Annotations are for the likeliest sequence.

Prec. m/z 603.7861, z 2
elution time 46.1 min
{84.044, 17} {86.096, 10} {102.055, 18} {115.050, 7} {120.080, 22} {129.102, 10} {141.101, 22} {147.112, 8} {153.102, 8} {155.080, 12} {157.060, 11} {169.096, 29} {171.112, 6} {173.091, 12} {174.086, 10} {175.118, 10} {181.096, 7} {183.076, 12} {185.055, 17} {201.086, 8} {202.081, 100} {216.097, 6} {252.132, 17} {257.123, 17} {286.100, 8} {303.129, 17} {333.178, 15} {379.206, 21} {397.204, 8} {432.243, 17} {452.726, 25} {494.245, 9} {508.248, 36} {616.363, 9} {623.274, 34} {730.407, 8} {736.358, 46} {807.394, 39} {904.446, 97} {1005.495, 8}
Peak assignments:
b2: 202.081
y8: 904.446
y6: 736.358
y7: 807.394
y4: 508.248
y5: 623.274
internal PA: 169.096
y8^2: 452.726
imm F: 120.080
internal PA-CO: 141.101
y3: 379.206
imm E: 102.055
b2-NH3: 185.055
imm E-H2O: 84.044
b3: 303.129
a2: 174.086
y1: 175.118
imm L/I: 86.096
y9-H2O^2: 494.245
internal PALD: 397.204
y9: 1005.495
b3-NH3: 286.100
internal NT: 216.097
Top hit: SNTPALDEFGR (confidence 0.99)
Modified residues: none | Mass error: -8.3 ppm | Protein match: Negative regulator of genetic competence ClpC/MecB (clpC, A0A0K2GD33) | Protein's organism: Nitrospira moscoviensis | Order not fixed by the main ion series: S1-N2, F9-G10

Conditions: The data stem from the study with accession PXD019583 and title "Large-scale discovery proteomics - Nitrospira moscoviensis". The sample is from Nitrospira moscoviensis. Experimental condition: run type: fraction series; strain: M-1; genome: NZ_CP011801.1; material: cells; medium: NOB mineral salts medium with nitrite; setting: membrane bioreactor, steady state; extract: soluble protein fraction, high pH reversed-phase fractionated; fraction: high pH fraction 2. Proteolytic enzyme: trypsin. The data come from Q Exactive.